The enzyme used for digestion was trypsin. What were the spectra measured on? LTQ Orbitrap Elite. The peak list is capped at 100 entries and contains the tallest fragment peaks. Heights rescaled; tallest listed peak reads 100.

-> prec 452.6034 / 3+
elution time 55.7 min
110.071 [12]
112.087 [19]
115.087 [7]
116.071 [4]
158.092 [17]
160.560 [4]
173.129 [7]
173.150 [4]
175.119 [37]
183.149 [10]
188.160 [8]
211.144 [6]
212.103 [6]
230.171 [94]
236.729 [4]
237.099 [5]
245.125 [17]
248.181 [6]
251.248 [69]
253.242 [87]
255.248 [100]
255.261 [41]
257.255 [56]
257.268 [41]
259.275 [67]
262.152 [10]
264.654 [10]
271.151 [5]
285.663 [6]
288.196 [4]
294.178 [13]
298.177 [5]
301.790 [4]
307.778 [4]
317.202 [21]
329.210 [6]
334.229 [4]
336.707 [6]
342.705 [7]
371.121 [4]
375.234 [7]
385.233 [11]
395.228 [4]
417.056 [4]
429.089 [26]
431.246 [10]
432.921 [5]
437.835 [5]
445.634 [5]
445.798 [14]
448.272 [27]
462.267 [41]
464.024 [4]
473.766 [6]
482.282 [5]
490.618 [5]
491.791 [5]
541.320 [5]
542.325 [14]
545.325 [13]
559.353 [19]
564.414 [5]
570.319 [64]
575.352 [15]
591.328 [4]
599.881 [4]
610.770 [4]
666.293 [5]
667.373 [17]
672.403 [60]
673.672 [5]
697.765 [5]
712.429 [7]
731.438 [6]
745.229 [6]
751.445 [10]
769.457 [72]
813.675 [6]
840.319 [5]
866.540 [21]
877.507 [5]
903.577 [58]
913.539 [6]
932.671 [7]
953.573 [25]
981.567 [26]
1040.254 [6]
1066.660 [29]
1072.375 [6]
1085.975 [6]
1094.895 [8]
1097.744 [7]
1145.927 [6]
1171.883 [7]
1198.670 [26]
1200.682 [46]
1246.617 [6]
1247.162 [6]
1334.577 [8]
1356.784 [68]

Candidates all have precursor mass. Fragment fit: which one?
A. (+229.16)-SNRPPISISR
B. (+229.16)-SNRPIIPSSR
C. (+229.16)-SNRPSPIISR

A, i.e. (+229.16)-SNRPPISISR.

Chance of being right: 0.99
Annotated peaks: whole tag (230.171); y7 (769.457); b3-NH3 (570.319); y6 (672.403); y4 (462.267); y1 (175.119); b7 (981.567); a7 (953.573); b1 (317.202); a3 (559.353); imm R-NH3 (112.087); b4-NH3 (667.373); y2-NH3 (245.125); y1-NH3 (158.092); y5 (575.352); b3^2 (294.178); y7^2 (385.233); b2 (431.246); y2 (262.152); y7-H2O (751.445); b4^2 (342.705); y3 (375.234); b3-NH3^2 (285.663); y6^2 (336.707); PIS internal (298.177); b6-NH3 (877.507); b7-H2O^2 (482.282); PPIS internal (395.228)